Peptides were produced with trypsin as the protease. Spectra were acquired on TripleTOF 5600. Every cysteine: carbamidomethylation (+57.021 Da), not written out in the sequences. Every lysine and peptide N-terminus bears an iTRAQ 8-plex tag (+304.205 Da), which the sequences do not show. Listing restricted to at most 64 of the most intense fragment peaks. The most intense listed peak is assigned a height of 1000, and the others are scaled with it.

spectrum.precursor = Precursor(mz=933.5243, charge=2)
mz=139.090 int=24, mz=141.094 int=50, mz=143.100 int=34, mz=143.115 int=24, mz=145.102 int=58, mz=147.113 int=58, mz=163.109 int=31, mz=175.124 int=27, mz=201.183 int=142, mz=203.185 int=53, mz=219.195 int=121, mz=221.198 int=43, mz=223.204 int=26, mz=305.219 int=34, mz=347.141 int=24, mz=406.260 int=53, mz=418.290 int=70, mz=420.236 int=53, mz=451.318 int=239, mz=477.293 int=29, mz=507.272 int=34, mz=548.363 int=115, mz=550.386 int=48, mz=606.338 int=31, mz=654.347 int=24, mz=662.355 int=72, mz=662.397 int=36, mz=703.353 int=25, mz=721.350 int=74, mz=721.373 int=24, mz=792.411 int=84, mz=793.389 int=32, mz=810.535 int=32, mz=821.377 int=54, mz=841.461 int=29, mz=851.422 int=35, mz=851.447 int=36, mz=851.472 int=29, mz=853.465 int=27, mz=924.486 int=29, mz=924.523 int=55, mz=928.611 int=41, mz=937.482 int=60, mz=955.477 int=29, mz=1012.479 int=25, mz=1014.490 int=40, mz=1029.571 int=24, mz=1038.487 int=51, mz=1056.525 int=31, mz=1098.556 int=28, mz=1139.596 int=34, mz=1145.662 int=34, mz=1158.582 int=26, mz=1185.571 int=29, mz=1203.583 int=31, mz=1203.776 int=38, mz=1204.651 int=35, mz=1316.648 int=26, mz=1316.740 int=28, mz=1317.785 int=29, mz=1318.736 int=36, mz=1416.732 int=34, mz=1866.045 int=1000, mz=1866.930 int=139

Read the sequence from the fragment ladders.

The precursor appears at m/z 933.5243 with charge 2+; its neutral mass is 1865.034 Da.

In the y series, reading runs from the C-terminus and begins at water plus a proton (19.018):
y1 451.318: +432.300 = K(+304.21)
y2 550.386: +99.068 = V
y4 810.535: +260.149 = possibly F + L/I
Subtracting the last y ion from MH+: 1055.51 = an unassigned stretch

The b-ion series, read from the N-terminus, with a start of 1.007 (one proton):
b1 406.260: +405.253 = T with the terminal +304.21
b2 477.293: +71.033 = A
b3 606.338: +129.045 = E
b4 721.373: +115.035 = D
b5 792.411: +71.038 = A
b6 955.477: +163.066 = Y
b7 1056.525: +101.048 = T
b8 1203.583: +147.058 = F
b9 1316.648: +113.065 = L/I
From the final b ion to the full peptide (MH+, water subtracted): 531.38 = possibly K(+304.21) + V

Sequence matched: TAEDAYTFLVK (theoretical mass 1865.040 Da). Telling L from I takes more than these masses.

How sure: 99%
Peak labels: b(1) (406.26) | y(1) (451.32) | b(2) (477.29) | y(2) (550.39) | b(3) (606.34) | b(4)-18 (703.35) | b(4) (721.37) | b(5) (792.41) | y(4) (810.54) | prec-18(2+) (924.52) | b(6) (955.48) | b(7)-18 (1038.49) | b(7) (1056.53) | b(8)-18 (1185.57) | b(8) (1203.58) | b(9) (1316.65) | prec (1866.05)